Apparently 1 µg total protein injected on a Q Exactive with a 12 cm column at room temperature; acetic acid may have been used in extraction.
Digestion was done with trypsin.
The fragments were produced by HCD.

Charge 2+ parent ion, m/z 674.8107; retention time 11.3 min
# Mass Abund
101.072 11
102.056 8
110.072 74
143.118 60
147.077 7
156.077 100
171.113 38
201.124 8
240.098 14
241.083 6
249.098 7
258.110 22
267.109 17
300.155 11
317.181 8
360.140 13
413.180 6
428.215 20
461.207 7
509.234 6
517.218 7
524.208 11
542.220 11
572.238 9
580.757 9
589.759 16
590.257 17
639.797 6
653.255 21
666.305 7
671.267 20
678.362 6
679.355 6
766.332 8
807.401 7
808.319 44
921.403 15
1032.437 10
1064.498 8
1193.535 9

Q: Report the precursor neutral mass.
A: 1347.607 Da; that is (m/z − 1.00728) times 2.

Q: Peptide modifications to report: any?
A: No, there is none to report.

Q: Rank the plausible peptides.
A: AVEQLHEEQEH (prob. 0.99)

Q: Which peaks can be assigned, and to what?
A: 101.072: Imm-Q, 102.056: Imm-E, 110.072: Imm-H, 143.118: a2, 156.077: y1, 171.113: b2, 240.098: int EQ-H2O, 258.110: int EQ, 267.109: y2-H2O, 300.155: b3, 413.180: y3, 428.215: b4, 461.207: y7++, 509.234: int LHEE, 524.208: y4-H2O, 542.220: y4, 580.757: y9-H2O++, 589.759: y9++, 590.257: y9++ M+1, 653.255: y5-H2O, 666.305: parent-NH3++, 671.267: y5, 678.362: b6, 807.401: b7, 808.319: y6, 921.403: y7, 1032.437: y8-NH3, 1064.498: b9, 1193.535: b10